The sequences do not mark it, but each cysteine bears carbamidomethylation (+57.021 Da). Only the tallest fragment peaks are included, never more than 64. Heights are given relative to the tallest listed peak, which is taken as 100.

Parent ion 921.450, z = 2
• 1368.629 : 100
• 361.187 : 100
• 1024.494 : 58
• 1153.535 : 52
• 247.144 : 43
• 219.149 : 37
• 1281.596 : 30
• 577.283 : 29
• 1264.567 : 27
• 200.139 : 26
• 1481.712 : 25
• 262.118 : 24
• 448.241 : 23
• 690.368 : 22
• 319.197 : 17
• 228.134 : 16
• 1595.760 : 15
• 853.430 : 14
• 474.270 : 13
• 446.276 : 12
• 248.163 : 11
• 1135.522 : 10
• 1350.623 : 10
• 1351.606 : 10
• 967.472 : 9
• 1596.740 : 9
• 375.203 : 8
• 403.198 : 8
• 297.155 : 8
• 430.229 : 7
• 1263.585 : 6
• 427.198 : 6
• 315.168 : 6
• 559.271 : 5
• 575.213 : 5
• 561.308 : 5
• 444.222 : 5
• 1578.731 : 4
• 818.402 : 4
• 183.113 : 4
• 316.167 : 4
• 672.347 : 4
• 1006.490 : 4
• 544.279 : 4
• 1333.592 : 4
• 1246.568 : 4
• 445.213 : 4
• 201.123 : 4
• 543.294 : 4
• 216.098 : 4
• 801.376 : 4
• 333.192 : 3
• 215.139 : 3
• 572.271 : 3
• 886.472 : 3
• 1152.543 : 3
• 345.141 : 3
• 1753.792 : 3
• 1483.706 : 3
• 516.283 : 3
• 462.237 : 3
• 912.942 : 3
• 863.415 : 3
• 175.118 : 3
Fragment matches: 248.163 (y2 +TK), 319.197 (y3 +A), 448.241 (y4 +E), 577.283 (y5 +E), 690.368 (y6 +L), 853.430 (y7 +Y), 967.472 (y8 +N), 1024.494 (y9 +G), 1153.535 (y10 +E), 1281.596 (y11 +Q), 1368.629 (y12 +S), 1481.712 (y13 +L), 1595.760 (y14 +N), 247.144 (b2 +VF), 361.187 (b3 +N), 474.270 (b4 +L), 561.308 (b5 +S), 818.402 (b7 +QE), 430.229 (y4-H2O), 559.271 (y5-H2O), 1006.490 (y9-H2O), 1263.585 (y11-H2O), 1264.567 (y11-NH3), 1350.623 (y12-H2O), 1351.606 (y12-NH3), 1578.731 (y14-NH3), 543.294 (b5-H2O), 544.279 (b5-NH3), 801.376 (b7-NH3), 219.149 (a2), 333.192 (a3), 446.276 (a4), 912.942 (precursor-NH3++), 183.113 (internal LS-H2O), 200.139 (internal NL-CO), 201.123 (internal LS), 216.098 (internal SQ), 228.134 (internal NL), 262.118 (internal FN), 297.155 (internal NLS-H2O), 315.168 (internal NLS), 345.141 (internal SQE), 375.203 (internal FNL), 462.237 (internal FNLS)
Putative peptide: VFNLSQEGNYLEEATK, 99%
Modified residues: none
Formula: C81H124N20O29
Monoisotopic mass: 1840.8843 Da
Intensity explained: 90%
Bonds covered: 13 of 15
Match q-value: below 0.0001
Source protein: Spermatogenesis-associated protein 20-like TRX domain-containing protein (aq_2146, O67902)
Protein positions: 352-367
Neutral mass: 1840.885 Da
Residues whose order the peaks leave open: V1-F2, T15-K16

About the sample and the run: Organism: Aquifex aeolicus. The sample: strain: VF5; material: cells; medium: SME mineral medium with thiosulfate under H2/CO2; time: late exponential phase; extract: total protein extract (5% SDS), S-Trap digestion. Proteins were cut into peptides with trypsin. MS instrument: Q Exactive | fragmentation: HCD.